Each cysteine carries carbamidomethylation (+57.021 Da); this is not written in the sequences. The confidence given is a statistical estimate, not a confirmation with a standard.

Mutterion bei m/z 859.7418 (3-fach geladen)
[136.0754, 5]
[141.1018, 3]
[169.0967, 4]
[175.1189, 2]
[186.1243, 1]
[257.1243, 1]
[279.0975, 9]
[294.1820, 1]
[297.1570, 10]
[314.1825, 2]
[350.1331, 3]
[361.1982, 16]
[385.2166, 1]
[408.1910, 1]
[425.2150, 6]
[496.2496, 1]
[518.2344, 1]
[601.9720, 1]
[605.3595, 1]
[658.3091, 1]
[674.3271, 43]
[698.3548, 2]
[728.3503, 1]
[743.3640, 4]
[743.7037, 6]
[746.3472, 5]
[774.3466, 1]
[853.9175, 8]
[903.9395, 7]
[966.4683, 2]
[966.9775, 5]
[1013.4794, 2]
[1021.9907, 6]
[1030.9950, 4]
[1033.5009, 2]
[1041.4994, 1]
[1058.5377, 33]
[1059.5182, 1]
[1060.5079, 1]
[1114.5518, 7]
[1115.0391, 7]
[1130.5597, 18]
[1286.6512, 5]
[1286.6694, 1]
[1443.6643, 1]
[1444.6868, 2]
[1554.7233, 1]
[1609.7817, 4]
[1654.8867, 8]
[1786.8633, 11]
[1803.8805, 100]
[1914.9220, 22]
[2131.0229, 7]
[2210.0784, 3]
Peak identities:
m/z 175.1189: y1
m/z 361.1982: y2
m/z 674.3271: y5
m/z 1058.5377: y8
m/z 1286.6512: y10
m/z 1609.7817: y13
m/z 853.9175: y14++
m/z 1803.8805: y15
m/z 966.4683: y16++
m/z 2131.0229: y18
m/z 1114.5518: y19++
m/z 743.3640: y19+++
m/z 279.0975: b2
m/z 350.1331: b3
m/z 774.3466: b7
m/z 1041.4994: y8-NH3
m/z 728.3503: y12-NH3++
m/z 1786.8633: y15-NH3
m/z 1914.9220: y16-NH3
m/z 1021.9907: y17-NH3++
m/z 2210.0784: y19-H2O
m/z 746.3472: a7
m/z 141.1018: internal AP-CO
m/z 169.0967: internal AP
m/z 257.1243: internal QQ
m/z 297.1570: internal PAQ
m/z 425.2150: internal PAQQ
m/z 518.2344: internal PPHAD
m/z 136.0754: immonium Y
m/z 743.7037: y19+++ 13C
Candidate peptides:
#1 YDAPAQQPPHADIDLRDPSEWR (confidence 0.99)
Molecular formula: C113H165N33O37
Theoretical neutral mass: 2576.2044 Da
Mass error: -0.3 ppm
Share of listed intensity explained: 82%
Bonds covered: 12 of 21
Organism: Trichoplusia ni
Stretches of unproven order: Y1-D2, A5-Q6, H10-D12, I13-D14, L15-D17, P18-E20

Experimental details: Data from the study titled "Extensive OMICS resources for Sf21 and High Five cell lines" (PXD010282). Species listed for the study: Spodoptera frugiperda and Trichoplusia ni. Conditions of this sample: strain: High Five; material: cells; extract: tryptic peptides, high pH reversed-phase prefractionated; method: MaxQuant Andromeda peak list, HCD FTMS. Digestion protease: trypsin. These are deconvoluted peaks, so an ion of higher charge, the precursor included, can appear at its 1+ m/z.